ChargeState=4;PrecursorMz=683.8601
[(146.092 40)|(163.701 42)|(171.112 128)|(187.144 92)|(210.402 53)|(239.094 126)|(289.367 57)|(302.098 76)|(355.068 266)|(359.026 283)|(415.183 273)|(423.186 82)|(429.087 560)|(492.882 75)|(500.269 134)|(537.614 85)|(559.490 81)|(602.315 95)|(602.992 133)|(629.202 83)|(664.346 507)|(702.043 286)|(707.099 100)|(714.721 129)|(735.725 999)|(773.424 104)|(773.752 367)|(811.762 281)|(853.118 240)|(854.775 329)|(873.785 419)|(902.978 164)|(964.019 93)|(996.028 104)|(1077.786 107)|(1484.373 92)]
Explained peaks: 171.112 b(2)+, 302.098 int(GED), 415.183 b(4)+, 602.315 y(16)+++, 664.346 y(17)+++, 702.043 y(18)+++, 735.725 y(19)+++, 773.424 y(20)+++, 811.762 y(21)+++, 854.775 y(22)+++, 873.785 y(23)+++, 902.978 y(16)++, 964.019 y(17)-CH4SO++, 996.028 y(17)++
Proposed peptide: LGEDITLWGM(ox)ELGLLSMRRGELAR (confidence 45%) / LGEDITLWGMELGLLSM(ox)RRGELAR (confidence 45%)
Too few site-determining ions to place the modification firmly.

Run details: Organism: Homo sapiens. The digest was prepared with trypsin. How were the ions fragmented? By HCD.